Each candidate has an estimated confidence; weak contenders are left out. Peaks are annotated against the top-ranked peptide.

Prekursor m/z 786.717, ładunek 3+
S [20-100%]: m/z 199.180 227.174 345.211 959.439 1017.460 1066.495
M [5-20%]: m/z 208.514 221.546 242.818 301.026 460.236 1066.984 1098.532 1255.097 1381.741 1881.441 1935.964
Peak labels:
mz,ion
199.180,a2
227.174,b2
345.211,y3
460.236,y4
959.439,y20^2
1066.495,y22^2
Best candidate: IIVDTYGGHGSHGGGAFSGKDPTK, probability 0.60

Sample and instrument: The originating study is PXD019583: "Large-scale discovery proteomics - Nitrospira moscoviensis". Organism of origin: Nitrospira moscoviensis. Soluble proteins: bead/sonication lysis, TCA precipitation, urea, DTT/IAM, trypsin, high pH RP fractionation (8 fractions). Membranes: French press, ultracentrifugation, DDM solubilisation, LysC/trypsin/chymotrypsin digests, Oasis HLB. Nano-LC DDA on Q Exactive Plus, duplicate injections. Recorded for this sample: run type: fraction series; strain: M-1; genome: NZ_CP011801.1; material: cells; medium: NOB mineral salts medium with nitrite; setting: membrane bioreactor, steady state; extract: soluble protein fraction, high pH reversed-phase fractionated; fraction: high pH fraction 5. The digesting enzyme was trypsin.